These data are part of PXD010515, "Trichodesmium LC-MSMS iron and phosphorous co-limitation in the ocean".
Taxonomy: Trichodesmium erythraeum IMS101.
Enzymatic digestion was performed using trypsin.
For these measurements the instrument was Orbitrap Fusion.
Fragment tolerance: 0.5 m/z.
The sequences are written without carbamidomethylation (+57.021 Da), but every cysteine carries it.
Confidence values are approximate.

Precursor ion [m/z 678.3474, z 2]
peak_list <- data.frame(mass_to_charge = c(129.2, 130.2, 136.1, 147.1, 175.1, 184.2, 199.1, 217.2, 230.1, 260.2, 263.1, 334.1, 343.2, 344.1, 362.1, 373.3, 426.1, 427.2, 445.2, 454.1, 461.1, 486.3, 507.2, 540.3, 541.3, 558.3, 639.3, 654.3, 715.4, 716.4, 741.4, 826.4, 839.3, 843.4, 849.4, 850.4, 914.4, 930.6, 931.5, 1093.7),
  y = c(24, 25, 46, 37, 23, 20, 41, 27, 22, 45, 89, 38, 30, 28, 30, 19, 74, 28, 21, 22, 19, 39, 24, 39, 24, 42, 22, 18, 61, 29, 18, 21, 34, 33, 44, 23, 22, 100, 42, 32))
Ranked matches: {"M[Oxidation]DYSQTQLLLK": "firm, 99%"}
Modifications: oxidation on M1; Formula: C59H98N14O20S; Measured neutral mass: 1354.680 Da; Order not fixed by the main ion series: M1-D2, T6-Q7
Fragment matches: y8 930.6 | b2 263.1 | b3 426.1 | y6 715.4 | imm. Y 136.1 | y2 260.2 | y8+i 931.5 | y4 486.3 | y1 147.1 | y7 843.4 | y9 1093.7 | y6+i 716.4 | b3+i 427.2 | y7-NH3 826.4 | y3 373.3